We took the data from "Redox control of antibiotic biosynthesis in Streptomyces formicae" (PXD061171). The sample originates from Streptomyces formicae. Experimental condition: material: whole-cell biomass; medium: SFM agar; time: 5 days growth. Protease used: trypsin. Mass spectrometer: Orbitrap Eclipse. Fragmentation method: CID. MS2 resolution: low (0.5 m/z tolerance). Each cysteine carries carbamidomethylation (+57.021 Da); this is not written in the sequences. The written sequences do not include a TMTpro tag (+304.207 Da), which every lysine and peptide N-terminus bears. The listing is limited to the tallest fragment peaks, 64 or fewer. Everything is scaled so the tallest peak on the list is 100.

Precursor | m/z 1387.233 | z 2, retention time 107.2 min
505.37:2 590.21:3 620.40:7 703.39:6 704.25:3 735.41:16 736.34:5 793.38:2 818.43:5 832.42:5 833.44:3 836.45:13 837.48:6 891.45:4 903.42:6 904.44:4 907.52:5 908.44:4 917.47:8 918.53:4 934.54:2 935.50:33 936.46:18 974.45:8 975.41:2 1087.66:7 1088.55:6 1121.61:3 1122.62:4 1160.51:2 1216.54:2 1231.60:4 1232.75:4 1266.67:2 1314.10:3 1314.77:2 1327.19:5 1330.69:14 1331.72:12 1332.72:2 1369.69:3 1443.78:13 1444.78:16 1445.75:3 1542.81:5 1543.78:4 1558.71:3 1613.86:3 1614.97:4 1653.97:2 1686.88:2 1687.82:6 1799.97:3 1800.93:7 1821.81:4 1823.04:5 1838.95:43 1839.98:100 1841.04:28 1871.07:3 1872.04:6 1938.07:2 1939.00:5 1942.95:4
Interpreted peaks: y6 = 590.21, y7 +I = 703.39, y8 +E = 832.42, y9 +A = 903.42, y10 +A = 974.45, y11 +L = 1087.66, y12 +E = 1216.54, y15 +VLN = 1542.81, y16 +A = 1613.86, y18 +PQ = 1838.95, y19 +V = 1938.07, b2 +TV = 505.37, b3 +D = 620.40, b4 +D = 735.41, b5 +T = 836.45, b6 +V = 935.50, b8 +PQ = 1160.51, b9 +A = 1231.60, b13 = 1686.88, b14 +L = 1799.97, b15 +A = 1871.07, b5-H2O = 818.43, b6-H2O = 917.47, a6 = 907.52, y13 or b10 = 1330.69, y14 or b11 = 1443.78, y7 iso1 = 704.25, b4 iso1 = 736.34, y8 iso1 = 833.44, b5 iso1 = 837.48, y9 iso1 = 904.44, b6 iso1 = 936.46, y10 iso1 = 975.41, y11 iso1 = 1088.55, b9 iso1 = 1232.75, y15 iso1 = 1543.78
Match: TVDDTVPQAVLNELAAEIGAESAR, 99%
Modified residues: only the fixed ones; Bond coverage: 14 of 23; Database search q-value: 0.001; Protein: D-3-phosphoglycerate dehydrogenase (KY5_5674, A0A291QGG2); Location: 505-528; Observed mass: 2772.451 Da